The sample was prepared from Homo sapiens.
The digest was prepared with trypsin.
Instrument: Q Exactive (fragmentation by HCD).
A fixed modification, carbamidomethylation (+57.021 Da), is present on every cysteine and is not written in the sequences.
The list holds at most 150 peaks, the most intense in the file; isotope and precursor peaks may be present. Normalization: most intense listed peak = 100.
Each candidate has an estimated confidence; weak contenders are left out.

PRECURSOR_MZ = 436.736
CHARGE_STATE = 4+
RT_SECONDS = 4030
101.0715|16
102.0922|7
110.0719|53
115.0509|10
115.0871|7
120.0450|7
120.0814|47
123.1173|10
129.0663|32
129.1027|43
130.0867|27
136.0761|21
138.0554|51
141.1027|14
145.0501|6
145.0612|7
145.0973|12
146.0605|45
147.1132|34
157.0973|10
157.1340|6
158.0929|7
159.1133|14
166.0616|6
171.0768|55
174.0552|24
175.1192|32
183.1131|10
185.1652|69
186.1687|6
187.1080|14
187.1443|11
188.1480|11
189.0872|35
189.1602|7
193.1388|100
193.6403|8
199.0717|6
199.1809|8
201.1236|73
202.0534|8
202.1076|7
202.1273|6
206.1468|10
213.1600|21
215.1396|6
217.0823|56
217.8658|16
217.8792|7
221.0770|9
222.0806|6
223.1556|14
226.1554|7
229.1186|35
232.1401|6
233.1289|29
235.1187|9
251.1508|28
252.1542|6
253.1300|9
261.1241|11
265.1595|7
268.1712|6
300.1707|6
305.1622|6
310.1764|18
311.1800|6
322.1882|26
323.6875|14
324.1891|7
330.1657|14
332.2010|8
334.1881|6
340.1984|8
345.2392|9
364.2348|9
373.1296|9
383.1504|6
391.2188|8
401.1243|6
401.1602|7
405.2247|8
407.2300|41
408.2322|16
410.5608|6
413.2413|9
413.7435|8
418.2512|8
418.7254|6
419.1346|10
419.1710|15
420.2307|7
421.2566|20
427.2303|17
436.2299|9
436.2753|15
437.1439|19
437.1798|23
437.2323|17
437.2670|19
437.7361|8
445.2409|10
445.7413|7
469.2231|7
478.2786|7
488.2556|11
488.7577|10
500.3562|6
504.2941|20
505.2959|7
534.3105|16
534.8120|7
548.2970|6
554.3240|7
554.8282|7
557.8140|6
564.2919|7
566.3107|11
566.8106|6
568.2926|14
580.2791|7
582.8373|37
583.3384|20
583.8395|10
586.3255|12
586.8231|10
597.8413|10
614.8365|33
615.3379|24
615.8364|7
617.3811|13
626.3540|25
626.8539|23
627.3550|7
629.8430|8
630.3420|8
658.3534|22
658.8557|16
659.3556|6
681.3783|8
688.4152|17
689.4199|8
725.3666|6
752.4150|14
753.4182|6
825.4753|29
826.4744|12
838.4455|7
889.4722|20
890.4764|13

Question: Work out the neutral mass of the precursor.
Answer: Take the m/z, subtract 1.00728, multiply what remains by 4, and you get 1742.915 Da.

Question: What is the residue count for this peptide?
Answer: It has 14 residues.

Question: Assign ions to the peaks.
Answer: 175.1192 y1, 322.1882 y2, 421.2566 y3, 568.2926 y4, 681.3783 y5, 752.4150 y6, 889.4722 y7, 445.2409 y7++, 566.3107 y8++, 614.8365 y9++, 658.3534 y10++, 548.2970 y13+++, 217.0823 b2, 330.1657 b3, 158.0929 y1-NH3, 305.1622 y2-NH3, 504.2941 y4-CH4SO, 617.3811 y5-CH4SO, 688.4152 y6-CH4SO, 825.4753 y7-CH4SO, 413.2413 y7-CH4SO++, 534.3105 y8-CH4SO++, 582.8373 y9-CH4SO++, 626.3540 y10-CH4SO++, 199.0717 b2-H2O, 189.0872 a2, 427.2303 int. SPK(+114.04), 469.2231 int. HALM(+15.99), 564.2919 int. SPK(+114.04)H, 110.0719 immonium H, 120.0814 immonium F, 413.7435 y7-CH4SO++ 13C, 445.7413 y7++ 13C, 505.2959 y4-CH4SO 13C, 534.8120 y8-CH4SO++ 13C, 566.8106 y8++ 13C, 583.3384 y9-CH4SO++ 13C, 583.8395 y9-CH4SO++ 13C2, 615.3379 y9++ 13C, 615.8364 y9++ 13C2, 626.8539 y10-CH4SO++ 13C, 627.3550 y10-CH4SO++ 13C2, 658.8557 y10++ 13C, 659.3556 y10++ 13C2, 689.4199 y6-CH4SO 13C, 753.4182 y6 13C, 826.4744 y7-CH4SO 13C, 890.4764 y7 13C

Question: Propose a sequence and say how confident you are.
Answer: TDLVSPK(+114.04)HALM(+15.99)VFR [very high]

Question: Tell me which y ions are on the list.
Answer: y1, y2, y3, y4, y5, y6, y7, y8, y9, y10 and y13.

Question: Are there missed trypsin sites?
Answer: No site was missed.

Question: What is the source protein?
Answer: Sphingomyelin phosphodiesterase 4 (SMPD4, Q9NXE4), residues 494 to 507.